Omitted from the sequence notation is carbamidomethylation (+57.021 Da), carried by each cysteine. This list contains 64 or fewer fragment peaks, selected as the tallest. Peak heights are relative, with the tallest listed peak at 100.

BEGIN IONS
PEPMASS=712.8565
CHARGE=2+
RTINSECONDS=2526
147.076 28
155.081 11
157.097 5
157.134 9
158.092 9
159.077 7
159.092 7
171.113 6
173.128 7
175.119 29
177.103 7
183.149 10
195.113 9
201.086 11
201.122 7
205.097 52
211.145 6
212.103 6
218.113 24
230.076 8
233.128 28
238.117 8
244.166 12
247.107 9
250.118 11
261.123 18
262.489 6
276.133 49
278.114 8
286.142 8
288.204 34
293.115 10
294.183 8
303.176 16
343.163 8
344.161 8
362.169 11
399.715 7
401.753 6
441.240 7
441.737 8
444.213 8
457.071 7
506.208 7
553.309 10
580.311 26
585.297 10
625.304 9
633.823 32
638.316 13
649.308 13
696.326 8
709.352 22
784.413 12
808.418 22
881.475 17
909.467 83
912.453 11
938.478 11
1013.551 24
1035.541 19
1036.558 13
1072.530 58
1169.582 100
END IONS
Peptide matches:
#1 GTPPYTVEYEIR (99%)
PTMs: none; Molecular formula: C65H97N15O21; Calculated monoisotopic mass: 1423.6983 Da; Precursor error: +0.1 ppm; Matched intensity: 51%; Bond coverage: 9 of 11; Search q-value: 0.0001; Source protein: Titin (MMYC01_204004, A0A175W3K0); Location: 898-909; Observed mass: 1423.698 Da; Order not shown by the fragments: G1-T2, Y9-E10
Peak assignments:
| m/z | ion |
|---|---|
| 175.12 | y1 |
| 288.20 | y2 |
| 580.31 | y4 |
| 709.35 | y5 |
| 808.42 | y6 |
| 909.47 | y7 |
| 1072.53 | y8 |
| 1169.58 | y9 |
| 585.30 | y9++ |
| 633.82 | y10++ |
| 159.08 | b2 |
| 158.09 | y1-NH3 |
| 625.30 | y10-NH3++ |
| 238.12 | b3-H2O |
| 173.13 | int(TV-CO) |
| 195.11 | int(PP) |
| 201.12 | int(TV) |
| 233.13 | int(PY-CO) |
| 261.12 | int(PY) |
| 293.12 | int(EY) |
| 344.16 | int(PYT-H2O) |
| 362.17 | int(PYT) |

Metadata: The sample was sourced from Madurella mycetomatis. Experimental condition: strain: MM55; material: mycelia; treatment: iron limitation; time: 7 days; medium: iron-deplete yeast nitrogen base with glucose and glutamine, pH 6.5; extract: SDS lysate, FASP tryptic digest. Peptides were produced with trypsin as the protease. Tandem mass spectra were obtained on Q Exactive by means of HCD fragmentation.